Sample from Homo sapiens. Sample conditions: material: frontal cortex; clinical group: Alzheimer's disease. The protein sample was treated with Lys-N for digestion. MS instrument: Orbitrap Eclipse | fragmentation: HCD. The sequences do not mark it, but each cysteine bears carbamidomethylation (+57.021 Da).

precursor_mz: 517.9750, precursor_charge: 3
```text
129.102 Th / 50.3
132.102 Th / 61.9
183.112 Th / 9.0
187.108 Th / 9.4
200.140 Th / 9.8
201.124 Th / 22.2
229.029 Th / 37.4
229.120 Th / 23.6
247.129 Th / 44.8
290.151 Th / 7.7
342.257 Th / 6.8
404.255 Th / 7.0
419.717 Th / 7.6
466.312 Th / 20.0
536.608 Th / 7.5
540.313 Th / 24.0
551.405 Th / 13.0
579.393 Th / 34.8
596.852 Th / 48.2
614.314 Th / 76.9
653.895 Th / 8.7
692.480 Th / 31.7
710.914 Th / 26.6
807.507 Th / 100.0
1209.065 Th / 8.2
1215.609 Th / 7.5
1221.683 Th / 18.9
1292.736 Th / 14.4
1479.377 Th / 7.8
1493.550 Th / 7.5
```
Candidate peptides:
  KAAVEDPRVLLLDL (confidence 90%)
Modifications: none; Elemental formula: C70H122N18O21; Theoretical neutral mass: 1550.9032 Da; Matched intensity: 55%; Bond coverage: 6 of 13; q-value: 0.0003; Protein's organism: Homo sapiens; Residues the ladder does not order: K1-A2, A3-D6, P7-L10
Labelled peaks:
  132.102 y1
  183.112 b2-NH3
  200.140 b2
  229.120 y2-H2O
  247.129 y2
  466.312 internal-PRVL
  540.313 b10++
  579.393 internal-PRVLL
  596.852 b11++
  614.314 b6
  692.480 internal-PRVLLL
  710.914 b13++